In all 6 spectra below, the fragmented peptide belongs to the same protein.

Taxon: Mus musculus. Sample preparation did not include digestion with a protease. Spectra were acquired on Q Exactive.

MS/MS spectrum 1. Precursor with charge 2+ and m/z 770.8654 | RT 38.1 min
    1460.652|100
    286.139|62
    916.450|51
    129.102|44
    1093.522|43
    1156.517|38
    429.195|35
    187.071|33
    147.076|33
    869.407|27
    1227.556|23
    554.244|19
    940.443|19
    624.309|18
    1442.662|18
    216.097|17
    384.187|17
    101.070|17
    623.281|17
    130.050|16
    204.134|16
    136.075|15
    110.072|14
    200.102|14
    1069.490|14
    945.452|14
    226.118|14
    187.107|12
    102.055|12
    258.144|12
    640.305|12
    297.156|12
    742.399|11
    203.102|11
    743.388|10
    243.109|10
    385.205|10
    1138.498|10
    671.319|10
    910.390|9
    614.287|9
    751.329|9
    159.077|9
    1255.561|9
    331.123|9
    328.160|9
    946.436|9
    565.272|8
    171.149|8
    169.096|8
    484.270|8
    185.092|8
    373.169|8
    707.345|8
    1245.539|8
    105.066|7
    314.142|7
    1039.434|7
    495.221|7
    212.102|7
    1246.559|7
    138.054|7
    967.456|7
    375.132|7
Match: GEVVSEATQQQHEV, 0.99
Identified fragments: imm. Q at 101.070 | imm. E at 102.055 | imm. H at 110.072 | a2 at 159.077 | b2 at 187.071 | a3 at 258.144 | b3 at 286.139 | y3 at 384.187 | b4 at 385.205 | y4-NH3 at 495.221 | y5-NH3 at 623.281 | y5 at 640.305 | y6-NH3 at 751.329 | y7 at 869.407 | y8 at 940.443 | y9 at 1069.490 | y10-H2O at 1138.498 | y10 at 1156.517

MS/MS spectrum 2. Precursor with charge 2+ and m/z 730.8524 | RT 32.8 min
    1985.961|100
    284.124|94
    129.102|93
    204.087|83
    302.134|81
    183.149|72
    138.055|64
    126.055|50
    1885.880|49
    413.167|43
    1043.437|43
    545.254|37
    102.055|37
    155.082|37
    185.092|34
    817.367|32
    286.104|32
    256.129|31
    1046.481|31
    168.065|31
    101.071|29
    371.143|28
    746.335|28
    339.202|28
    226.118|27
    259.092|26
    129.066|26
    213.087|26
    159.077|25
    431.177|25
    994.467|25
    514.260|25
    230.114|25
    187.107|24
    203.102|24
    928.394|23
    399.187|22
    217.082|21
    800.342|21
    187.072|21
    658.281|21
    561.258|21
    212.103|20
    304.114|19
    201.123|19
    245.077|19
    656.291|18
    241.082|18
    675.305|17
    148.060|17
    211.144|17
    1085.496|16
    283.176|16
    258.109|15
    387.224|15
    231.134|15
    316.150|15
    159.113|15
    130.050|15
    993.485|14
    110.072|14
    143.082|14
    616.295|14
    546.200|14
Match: VSDLTQAANKNNDA, 0.99
Identified fragments: imm. Q at 101.071 | a2 at 159.113 | y2-H2O at 187.072 | b2 at 187.107 | b3-H2O at 284.124 | b3 at 302.134 | internal-SDL at 316.150 | y5 at 561.258 | y6-NH3 at 658.281 | y6 at 675.305 | y7 at 746.335 | y8-NH3 at 800.342 | y8 at 817.367 | y9-NH3 at 928.394 | y10 at 1046.481

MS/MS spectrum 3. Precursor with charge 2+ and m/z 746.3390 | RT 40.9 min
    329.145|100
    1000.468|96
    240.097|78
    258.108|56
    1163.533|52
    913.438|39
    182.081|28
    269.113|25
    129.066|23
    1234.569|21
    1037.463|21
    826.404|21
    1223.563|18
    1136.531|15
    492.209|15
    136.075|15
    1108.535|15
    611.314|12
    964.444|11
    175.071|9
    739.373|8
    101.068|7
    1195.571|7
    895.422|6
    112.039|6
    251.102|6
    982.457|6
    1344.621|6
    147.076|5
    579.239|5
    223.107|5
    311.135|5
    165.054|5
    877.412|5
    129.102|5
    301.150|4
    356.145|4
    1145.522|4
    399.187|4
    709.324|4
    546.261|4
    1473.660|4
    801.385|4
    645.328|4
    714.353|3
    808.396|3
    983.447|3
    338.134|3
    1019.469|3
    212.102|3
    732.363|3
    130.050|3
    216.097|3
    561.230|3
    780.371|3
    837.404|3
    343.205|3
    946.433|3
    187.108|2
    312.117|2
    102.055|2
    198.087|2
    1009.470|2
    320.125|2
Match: (ac)-SQAYSSSQRVSSY, 0.99
Identified fragments: a1 at 102.055 | b1 at 130.050 | imm. Y at 136.075 | internal-SS-CO at 147.076 | internal-SS at 175.071 | y1 at 182.081 | internal-VS at 187.108 | internal-SQ-H2O at 198.087 | internal-SQ at 216.097 | b2-H2O at 240.097 | y2-H2O at 251.102 | b2 at 258.108 | y2 at 269.113 | a3 at 301.150 | b3-H2O at 311.135 | b3-NH3 at 312.117 | b3 at 329.145 | y3-H2O at 338.134 | y3 at 356.145 | b4 at 492.209 | b5-H2O at 561.230 | b5 at 579.239 | y5 at 611.314 | y6 at 739.373 | y7-H2O at 808.396 | y7 at 826.404 | y8-H2O at 895.422 | y8 at 913.438 | y9-H2O at 982.457 | y9-NH3 at 983.447 | y9 at 1000.468 | a9 at 1009.470 | b9 at 1037.463 | a10 at 1108.535 | b10 at 1136.531 | y10-H2O at 1145.522 | y10 at 1163.533 | a11 at 1195.571 | b11 at 1223.563 | y11 at 1234.569 | y12-H2O at 1344.621

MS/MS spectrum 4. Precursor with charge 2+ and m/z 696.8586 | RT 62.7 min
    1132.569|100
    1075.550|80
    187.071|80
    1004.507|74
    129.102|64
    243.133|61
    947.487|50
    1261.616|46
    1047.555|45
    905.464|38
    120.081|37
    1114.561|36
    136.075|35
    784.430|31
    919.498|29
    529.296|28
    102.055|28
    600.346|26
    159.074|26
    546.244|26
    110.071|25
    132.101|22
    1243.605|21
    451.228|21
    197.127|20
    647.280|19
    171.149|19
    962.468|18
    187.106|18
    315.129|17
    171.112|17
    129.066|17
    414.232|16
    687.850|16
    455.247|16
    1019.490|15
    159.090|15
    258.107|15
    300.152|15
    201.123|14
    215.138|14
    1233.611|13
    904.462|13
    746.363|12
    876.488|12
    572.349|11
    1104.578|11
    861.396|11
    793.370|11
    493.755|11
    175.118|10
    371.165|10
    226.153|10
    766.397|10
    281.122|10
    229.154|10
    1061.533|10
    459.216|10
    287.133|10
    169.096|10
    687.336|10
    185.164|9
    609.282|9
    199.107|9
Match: LGTTRAPSYGAGEL, 0.99
Identified fragments: imm. E at 102.055 | internal-GA at 129.066 | y1 at 132.101 | imm. Y at 136.075 | internal-GT at 159.074 | internal-AP at 169.096 | b2 at 171.112 | internal-GE at 187.071 | y2-H2O at 243.133 | internal-AGE at 258.107 | y3-H2O at 300.152 | internal-GAGE at 315.129 | b10-H2O²⁺ at 493.755 | a6 at 572.349 | b6 at 600.346 | y6 at 609.282 | precursor-H2O²⁺ at 687.850 | b8 at 784.430 | y8 at 793.370 | a9 at 919.498 | b9 at 947.487 | b10 at 1004.507 | a11 at 1047.555 | b11 at 1075.550 | a12 at 1104.578 | b12-H2O at 1114.561 | b12 at 1132.569 | a13 at 1233.611 | b13-H2O at 1243.605 | b13 at 1261.616

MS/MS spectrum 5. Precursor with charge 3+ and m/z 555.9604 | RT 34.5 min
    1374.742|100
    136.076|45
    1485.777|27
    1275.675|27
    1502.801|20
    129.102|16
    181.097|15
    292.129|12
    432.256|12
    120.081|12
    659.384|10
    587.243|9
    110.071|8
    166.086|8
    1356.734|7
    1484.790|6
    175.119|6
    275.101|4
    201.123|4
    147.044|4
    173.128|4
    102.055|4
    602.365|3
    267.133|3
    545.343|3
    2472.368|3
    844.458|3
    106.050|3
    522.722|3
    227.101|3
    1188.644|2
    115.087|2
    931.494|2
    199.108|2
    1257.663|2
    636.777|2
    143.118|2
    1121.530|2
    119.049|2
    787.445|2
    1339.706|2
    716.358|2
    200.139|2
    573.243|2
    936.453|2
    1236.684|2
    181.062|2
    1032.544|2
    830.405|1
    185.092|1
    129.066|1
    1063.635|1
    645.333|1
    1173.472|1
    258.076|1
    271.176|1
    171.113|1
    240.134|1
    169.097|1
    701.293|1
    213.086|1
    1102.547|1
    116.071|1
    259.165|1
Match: YQVSRTSGGAGGLGSLR, 0.99
Identified fragments: internal-GA at 129.066 | imm. Y at 136.076 | internal-GL-CO at 143.118 | internal-GL at 171.113 | internal-SL-CO at 173.128 | y1 at 175.119 | internal-SL at 201.123 | y2-NH3 at 271.176 | b2-NH3 at 275.101 | b2 at 292.129 | y4 at 432.256 | y5 at 545.343 | y6 at 602.365 | y7 at 659.384 | y9 at 787.445 | y10 at 844.458 | y11 at 931.494 | b9 at 936.453 | y12 at 1032.544 | b12 at 1121.530 | y13 at 1188.644 | y14-H2O at 1257.663 | y14 at 1275.675 | y15-H2O at 1356.734 | y15 at 1374.742 | y16-H2O at 1484.790 | y16-NH3 at 1485.777 | y16 at 1502.801

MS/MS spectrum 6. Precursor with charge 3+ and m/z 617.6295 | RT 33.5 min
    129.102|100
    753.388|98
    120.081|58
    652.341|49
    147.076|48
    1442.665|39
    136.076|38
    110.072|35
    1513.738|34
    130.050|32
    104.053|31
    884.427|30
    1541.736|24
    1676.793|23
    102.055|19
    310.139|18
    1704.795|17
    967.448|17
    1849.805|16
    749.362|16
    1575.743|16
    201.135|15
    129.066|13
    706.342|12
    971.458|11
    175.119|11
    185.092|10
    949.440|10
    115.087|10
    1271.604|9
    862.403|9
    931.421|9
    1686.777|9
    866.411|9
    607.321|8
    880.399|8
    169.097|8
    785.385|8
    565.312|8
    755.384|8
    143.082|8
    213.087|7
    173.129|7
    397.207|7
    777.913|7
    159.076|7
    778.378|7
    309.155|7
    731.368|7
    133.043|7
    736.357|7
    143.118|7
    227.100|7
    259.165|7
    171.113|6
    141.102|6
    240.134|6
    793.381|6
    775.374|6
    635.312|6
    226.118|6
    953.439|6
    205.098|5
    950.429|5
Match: AGFGTKGSSSSMTSRVYQ, 0.99
Identified fragments: imm. M at 104.053 | imm. F at 120.081 | b2 at 129.066 | y1-NH3 at 130.050 | imm. Y at 136.076 | y1 at 147.076 | internal-GT at 159.076 | internal-GF at 205.098 | y2 at 310.139 | y4 at 565.312 | y5-NH3 at 635.312 | y5 at 652.341 | y6-NH3 at 736.357 | y6 at 753.388 | b9-H2O at 775.374 | b9 at 793.381 | b10-H2O at 862.403 | y7-H2O at 866.411 | y7 at 884.427 | b11-H2O at 949.440 | b11-NH3 at 950.429 | y8-H2O at 953.439 | b11 at 967.448 | y8 at 971.458 | b15 at 1442.665 | a16 at 1513.738 | b16 at 1541.736 | y15 at 1575.743 | a17 at 1676.793 | b17-H2O at 1686.777 | b17 at 1704.795

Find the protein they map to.
Desmin (Des, P31001).

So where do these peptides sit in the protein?
SQAYSSSQRVSSY (2-14), AGFGTKGSSSSMTSRVYQ (38-55), YQVSRTSGGAGGLGSLR (54-70), LGTTRAPSYGAGEL (74-87), VSDLTQAANKNNDA (299-312), GEVVSEATQQQHEV (455-468).

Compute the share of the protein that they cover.
They cover 19% of the protein, 88 of its 469 residues.